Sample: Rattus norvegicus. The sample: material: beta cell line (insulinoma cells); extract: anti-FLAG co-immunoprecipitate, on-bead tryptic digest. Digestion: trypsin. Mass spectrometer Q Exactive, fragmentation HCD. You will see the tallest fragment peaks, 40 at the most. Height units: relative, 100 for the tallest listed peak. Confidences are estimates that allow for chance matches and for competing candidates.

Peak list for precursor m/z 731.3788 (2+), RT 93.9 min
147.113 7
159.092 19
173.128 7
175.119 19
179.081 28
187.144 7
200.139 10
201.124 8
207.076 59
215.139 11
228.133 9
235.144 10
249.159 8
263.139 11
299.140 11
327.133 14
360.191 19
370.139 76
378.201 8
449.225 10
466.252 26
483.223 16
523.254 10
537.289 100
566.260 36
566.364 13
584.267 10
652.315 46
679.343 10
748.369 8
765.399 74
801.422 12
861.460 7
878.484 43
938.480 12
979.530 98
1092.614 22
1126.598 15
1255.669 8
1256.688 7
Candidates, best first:
  [Carbamyl]-YYITIIDAPGHR - 90%
Precursor error: +1.3 ppm | Bonds covered: 9 of 11 | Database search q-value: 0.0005 | Residues the ladder does not order: P9-H11
Assigned peaks: y(5)+ (537.289), y(9)+ (979.530), b(2)+ (370.139), y(7)+ (765.399), b(1)+ (207.076), y(6)+ (652.315), y(8)+ (878.484), b(4)-H2O+ (566.260), a(1)+ (179.081), y(4)+ (466.252), y(10)+ (1092.614), YIT-H2O internal (360.191), y(1)+ (175.119), b(3)+ (483.223), IT internal (215.139), b(4)+ (584.267), b(5)-H2O+ (679.343), y(4)-NH3+ (449.225), YIT internal (378.201), y(7)-NH3+ (748.369), y(11)+ (1255.669), y(8)-NH3+ (861.460), IT-CO internal (187.144)